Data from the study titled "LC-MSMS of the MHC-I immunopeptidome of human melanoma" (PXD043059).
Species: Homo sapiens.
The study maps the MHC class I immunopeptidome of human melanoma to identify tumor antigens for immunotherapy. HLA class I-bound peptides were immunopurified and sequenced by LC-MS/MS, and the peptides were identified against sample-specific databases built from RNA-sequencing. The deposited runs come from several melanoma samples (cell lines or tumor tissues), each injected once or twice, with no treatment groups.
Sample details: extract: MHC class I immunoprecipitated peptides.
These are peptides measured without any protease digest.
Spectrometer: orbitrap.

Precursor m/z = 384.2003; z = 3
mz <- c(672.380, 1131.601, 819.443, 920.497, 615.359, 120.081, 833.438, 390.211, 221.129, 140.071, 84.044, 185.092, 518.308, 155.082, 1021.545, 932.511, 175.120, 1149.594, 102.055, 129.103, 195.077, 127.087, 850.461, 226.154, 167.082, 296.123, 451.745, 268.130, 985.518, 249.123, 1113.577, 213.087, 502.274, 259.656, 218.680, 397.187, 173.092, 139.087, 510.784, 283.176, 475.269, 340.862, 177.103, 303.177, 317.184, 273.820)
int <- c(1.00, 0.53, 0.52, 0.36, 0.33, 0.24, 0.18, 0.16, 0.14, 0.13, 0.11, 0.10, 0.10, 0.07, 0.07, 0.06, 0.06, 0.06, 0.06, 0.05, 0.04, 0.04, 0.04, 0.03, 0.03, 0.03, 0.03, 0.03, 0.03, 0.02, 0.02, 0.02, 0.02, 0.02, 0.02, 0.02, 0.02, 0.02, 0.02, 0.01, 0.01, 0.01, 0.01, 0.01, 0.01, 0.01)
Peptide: ETTFGPKSQR
Confidence: 0.99
Bonds covered: 9 of 9
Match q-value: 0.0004
Protein's organism: Homo sapiens
Measured neutral mass: 1149.579 Da
Residues the ladder does not order: none
Marked peaks: {"84.044": "imm E-18", "102.055": "a1", "120.081": "imm F", "127.087": "internal GP-28", "155.082": "internal GP", "175.120": "y1", "213.087": "b2-18", "221.129": "internal TF-28", "226.154": "internal PK", "249.123": "internal TF", "259.656": "y4^2", "273.820": "y7^3", "283.176": "internal GPK", "303.177": "y2", "390.211": "y3", "451.745": "y8-18^2", "502.274": "y9-18^2", "518.308": "y4", "615.359": "y5", "672.380": "y6", "819.443": "y7", "920.497": "y8", "1021.545": "y9"}